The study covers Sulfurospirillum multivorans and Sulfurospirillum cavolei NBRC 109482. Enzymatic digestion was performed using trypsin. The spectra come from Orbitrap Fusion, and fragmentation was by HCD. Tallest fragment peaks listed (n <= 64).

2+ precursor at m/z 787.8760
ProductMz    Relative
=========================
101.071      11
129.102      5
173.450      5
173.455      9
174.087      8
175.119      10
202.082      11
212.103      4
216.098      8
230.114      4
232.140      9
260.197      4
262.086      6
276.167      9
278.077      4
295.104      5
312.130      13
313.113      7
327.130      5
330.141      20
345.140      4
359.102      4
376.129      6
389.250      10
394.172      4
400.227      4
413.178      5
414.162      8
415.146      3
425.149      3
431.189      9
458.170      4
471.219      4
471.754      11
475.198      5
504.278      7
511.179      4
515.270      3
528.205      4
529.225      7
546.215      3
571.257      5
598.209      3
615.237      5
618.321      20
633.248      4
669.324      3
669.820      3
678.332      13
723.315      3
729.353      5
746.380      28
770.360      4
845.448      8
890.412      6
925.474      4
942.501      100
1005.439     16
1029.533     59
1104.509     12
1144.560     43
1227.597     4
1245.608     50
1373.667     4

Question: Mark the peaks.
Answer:
- imm. Q, 101.071
- a2, 174.087
- y1, 175.119
- b2, 202.082
- internal-QT-H2O, 212.103
- internal-SQ, 216.098
- internal-QT, 230.114
- y2, 276.167
- b3-H2O, 312.130
- b3-NH3, 313.113
- internal-QTD-H2O, 327.130
- b3, 330.141
- internal-QTD, 345.140
- y3, 389.250
- b4-H2O, 413.178
- b4-NH3, 414.162
- b4, 431.189
- internal-QNDL, 471.219
- y8 2+, 471.754
- y4, 504.278
- y9 2+, 515.270
- b5-H2O, 528.205
- b5, 546.215
- b6-H2O, 615.237
- y5, 618.321
- b6, 633.248
- y12-H2O 2+, 678.332
- y6-NH3, 729.353
- y6, 746.380
- y7, 845.448
- y8-NH3, 925.474
- y8, 942.501
- y9, 1029.533
- y10, 1144.560
- y11-H2O, 1227.597
- y11, 1245.608
- y12, 1373.667

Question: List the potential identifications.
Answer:
* NSQTDSPVQNDLTR, confident

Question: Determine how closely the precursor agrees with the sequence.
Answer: Against the calculated m/z of 787.8739, the error is +2.7 ppm.

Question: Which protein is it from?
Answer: Uncharacterized protein (SMUL_1737, A0AA86ANH8, Sulfurospirillum multivorans), residues 102 to 115.

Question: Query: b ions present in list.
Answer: b2, b3, b4, b5 and b6.